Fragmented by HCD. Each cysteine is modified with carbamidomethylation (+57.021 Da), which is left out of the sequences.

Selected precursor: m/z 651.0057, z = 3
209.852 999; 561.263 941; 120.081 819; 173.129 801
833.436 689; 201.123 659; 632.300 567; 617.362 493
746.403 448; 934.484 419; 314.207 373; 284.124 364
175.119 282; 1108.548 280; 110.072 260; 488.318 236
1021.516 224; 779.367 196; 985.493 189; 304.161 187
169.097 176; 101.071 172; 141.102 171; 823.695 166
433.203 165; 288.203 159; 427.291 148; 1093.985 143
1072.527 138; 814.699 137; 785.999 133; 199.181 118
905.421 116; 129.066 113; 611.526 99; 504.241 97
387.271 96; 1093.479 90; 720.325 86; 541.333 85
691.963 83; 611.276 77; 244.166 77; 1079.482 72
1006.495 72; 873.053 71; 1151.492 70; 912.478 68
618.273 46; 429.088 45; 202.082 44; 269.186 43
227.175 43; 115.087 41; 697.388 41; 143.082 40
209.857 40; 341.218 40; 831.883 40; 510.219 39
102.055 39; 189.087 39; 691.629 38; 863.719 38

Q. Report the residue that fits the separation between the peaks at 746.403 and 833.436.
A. The difference is 87.033, which corresponds to serine (S), residue mass 87.032.

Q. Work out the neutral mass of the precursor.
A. 1949.995 Da = 3 × (m/z − 1.00728).

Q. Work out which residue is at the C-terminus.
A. It is arginine (R).

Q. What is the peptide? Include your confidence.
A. SLLLNSSQSSTSEETVLR [very strong, 99%]

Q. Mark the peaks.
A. 175.119 -> y1 +R, 288.203 -> y2 +L, 387.271 -> y3 +V, 488.318 -> y4 +T, 617.362 -> y5 +E, 746.403 -> y6 +E, 833.436 -> y7 +S, 934.484 -> y8 +T, 1021.516 -> y9 +S, 1108.548 -> y10 +S, 201.123 -> b2 +SL, 314.207 -> b3 +L, 427.291 -> b4 +L, 541.333 -> b5 +N, 697.388 -> b7-H2O, 912.478 -> b9-H2O, 173.129 -> a2, 189.087 -> int ST, 199.181 -> int LL-CO, 202.082 -> int NS, 227.175 -> int LL, 341.218 -> int LLN, 101.071 -> imm Q, 102.055 -> imm E

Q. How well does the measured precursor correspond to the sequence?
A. Error in ppm: +2.4 (calculated m/z 651.0041).

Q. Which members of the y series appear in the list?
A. y1, y2, y3, y4, y5, y6, y7, y8, y9 and y10.

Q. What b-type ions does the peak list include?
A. b2, b3, b4 and b5.

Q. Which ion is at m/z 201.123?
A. Ion: b2. m/z: 201.123. Corresponds to the first 2 residues (SL), charge 1+.